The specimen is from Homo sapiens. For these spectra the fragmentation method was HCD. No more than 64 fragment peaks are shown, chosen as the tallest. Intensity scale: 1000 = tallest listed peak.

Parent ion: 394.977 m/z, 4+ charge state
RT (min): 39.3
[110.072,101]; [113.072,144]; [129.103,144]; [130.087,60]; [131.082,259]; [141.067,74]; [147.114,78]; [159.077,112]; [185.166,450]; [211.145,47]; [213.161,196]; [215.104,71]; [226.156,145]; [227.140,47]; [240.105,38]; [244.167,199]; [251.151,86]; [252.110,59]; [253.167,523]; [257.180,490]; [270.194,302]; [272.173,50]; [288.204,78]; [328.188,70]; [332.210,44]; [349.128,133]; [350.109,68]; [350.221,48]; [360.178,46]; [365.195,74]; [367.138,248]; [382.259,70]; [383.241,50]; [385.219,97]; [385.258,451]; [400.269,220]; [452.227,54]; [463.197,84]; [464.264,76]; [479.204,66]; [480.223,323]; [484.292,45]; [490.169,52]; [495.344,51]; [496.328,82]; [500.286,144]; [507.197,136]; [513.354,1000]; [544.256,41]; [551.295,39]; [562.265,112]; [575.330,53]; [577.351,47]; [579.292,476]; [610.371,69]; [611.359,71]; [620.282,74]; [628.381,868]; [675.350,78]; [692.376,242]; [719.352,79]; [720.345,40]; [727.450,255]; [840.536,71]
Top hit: GTDNHLVLVDLRPK
Match confidence: 0.99
Lower-ranked matches: n/a
Elemental formula: C69H117N21O21
Theoretical neutral mass: 1575.8733 Da
Explained intensity: 69%
Backbone bonds with an ion: 8 of 13
Protein match: Serine hydroxymethyltransferase, mitochondrial (SHMT2, P34897)
Residues: 376-389
Precursor neutral mass: 1575.879 Da
Order not shown by the fragments: G1-T2, D3-V7
Fragment matches: immonium H at 110.07, y1-H2O at 129.10, y1-NH3 at 130.09, a2 at 131.08, b2-H2O at 141.07, y1 at 147.11, b2 at 159.08, LV-CO internal at 185.17, LV internal at 213.16, VD internal at 215.10, y2-H2O at 226.16, y2-NH3 at 227.14, y2 at 244.17, HL internal at 251.15, NH internal at 252.11, y4²⁺ at 257.18, LR internal at 270.19, LVD internal at 328.19, HLV internal at 350.22, b7-H2O²⁺ at 360.18, NHL internal at 365.20, DNH internal at 367.14, y3-H2O at 382.26, y3-NH3 at 383.24, DLR internal at 385.22, y3 at 400.27, NHLV internal at 464.26, DNHL internal at 480.22, VDLR internal at 484.29, y4-H2O at 495.34, y4-NH3 at 496.33, b5-H2O at 507.20, y4 at 513.35, y5-H2O at 610.37, y5-NH3 at 611.36, b6-H2O at 620.28, y5 at 628.38, b7-H2O at 719.35, y6 at 727.45, y7 at 840.54